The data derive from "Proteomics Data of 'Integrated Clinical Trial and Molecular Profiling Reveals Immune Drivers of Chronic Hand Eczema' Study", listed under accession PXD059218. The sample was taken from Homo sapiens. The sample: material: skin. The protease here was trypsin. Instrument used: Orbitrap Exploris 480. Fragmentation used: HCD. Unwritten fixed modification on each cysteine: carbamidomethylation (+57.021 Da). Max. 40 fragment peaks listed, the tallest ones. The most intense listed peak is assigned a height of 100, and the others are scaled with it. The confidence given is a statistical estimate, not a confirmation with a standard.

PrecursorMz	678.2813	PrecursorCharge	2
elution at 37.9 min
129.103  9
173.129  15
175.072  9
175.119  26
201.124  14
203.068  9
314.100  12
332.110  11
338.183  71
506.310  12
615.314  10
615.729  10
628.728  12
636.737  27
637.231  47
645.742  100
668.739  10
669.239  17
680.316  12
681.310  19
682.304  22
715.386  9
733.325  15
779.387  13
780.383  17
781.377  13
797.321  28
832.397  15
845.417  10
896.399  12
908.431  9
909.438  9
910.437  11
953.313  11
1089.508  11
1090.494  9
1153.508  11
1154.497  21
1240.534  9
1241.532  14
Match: DSEQVDSWM(+15.99)SR
Assignment confidence: 0.99
Modifications: oxidation on M9; Mass error: +1.6 ppm; Intensity explained: 24%; Cleavages seen: 7 of 10; Source protein: Spectrin alpha chain, erythrocytic 1 (SPTA1, P02549); Taxon: Homo sapiens; Observed mass: 1354.548 Da; Order not shown by the fragments: S7-S10
Peaks accounted for:
129.103  9 [?]
173.129  15 [?]
175.072  9 [a2]
175.119  26 [y1]
201.124  14 [?]
203.068  9 [b2]
314.100  12 [b3-H2O]
332.110  11 [b3]
338.183  71 [?]
506.310  12 [?]
615.314  10 [?]
615.729  10 [?]
628.728  12 [?]
636.737  27 [?]
637.231  47 [?]
645.742  100 [?]
668.739  10 [?]
669.239  17 [?]
680.316  12 [?]
681.310  19 [?]
682.304  22 [y5]
715.386  9 [?]
733.325  15 [?]
779.387  13 [?]
780.383  17 [?]
781.377  13 [?]
797.321  28 [y6]
832.397  15 [y7-CH4SO]
845.417  10 [?]
896.399  12 [y7]
908.431  9 [?]
909.438  9 [?]
910.437  11 [?]
953.313  11 [?]
1089.508  11 [y9-CH4SO]
1090.494  9 [?]
1153.508  11 [y9]
1154.497  21 [?]
1240.534  9 [y10]
1241.532  14 [?]